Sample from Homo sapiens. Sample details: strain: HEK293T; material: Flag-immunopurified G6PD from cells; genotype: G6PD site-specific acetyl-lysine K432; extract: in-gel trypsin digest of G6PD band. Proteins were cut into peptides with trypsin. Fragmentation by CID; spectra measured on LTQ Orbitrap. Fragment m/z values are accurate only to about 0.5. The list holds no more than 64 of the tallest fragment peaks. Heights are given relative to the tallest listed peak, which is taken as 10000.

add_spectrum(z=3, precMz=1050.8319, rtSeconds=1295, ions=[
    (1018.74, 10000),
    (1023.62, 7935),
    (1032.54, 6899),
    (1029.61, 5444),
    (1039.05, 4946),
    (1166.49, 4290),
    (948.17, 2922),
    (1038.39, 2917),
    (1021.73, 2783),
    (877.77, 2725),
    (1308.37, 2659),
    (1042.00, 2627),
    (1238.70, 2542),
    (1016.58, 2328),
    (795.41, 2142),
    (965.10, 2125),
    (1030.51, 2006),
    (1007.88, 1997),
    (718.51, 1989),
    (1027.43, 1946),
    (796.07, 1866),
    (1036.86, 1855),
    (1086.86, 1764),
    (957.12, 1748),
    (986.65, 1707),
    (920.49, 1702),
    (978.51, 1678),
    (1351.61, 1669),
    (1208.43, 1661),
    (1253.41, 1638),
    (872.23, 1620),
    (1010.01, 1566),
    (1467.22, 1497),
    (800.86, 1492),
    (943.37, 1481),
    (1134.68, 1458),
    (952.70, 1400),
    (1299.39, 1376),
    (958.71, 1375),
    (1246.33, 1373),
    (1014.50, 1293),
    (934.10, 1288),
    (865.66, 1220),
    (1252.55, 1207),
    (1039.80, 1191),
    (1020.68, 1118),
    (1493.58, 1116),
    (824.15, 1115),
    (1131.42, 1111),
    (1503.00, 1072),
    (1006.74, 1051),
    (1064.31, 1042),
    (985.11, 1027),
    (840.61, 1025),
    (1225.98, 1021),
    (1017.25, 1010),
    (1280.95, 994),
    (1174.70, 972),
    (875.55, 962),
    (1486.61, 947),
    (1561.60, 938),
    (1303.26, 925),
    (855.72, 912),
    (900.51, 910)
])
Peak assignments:
| m/z | ion |
|---|---|
| 718.51 | y8 |
| 978.51 | y10 |
| 1238.70 | y12 |
| 1351.61 | y13 |
| 795.41 | y15^2 |
| 1131.42 | y20^2 |
| 1166.49 | y21^2 |
| 1252.55 | y23^2 |
| 1561.60 | b13 |
| 900.51 | b15^2 |
| 957.12 | b16^2 |
| 1467.22 | b26^2 |
Proposed sequence: EELFQGDAFH(+57.02)QSDTHIFIIM(+15.99)GASGDLAK, 25%; alternatively EELFQGDAFHQSDTH(+57.02)IFIIM(+15.99)GASGDLAK, 20%; alternatively EELFQGDAFHQSD(+57.02)THIFIIM(+15.99)GASGDLAK, 20%
Localization is not certain.
Measured neutral mass: 3149.474 Da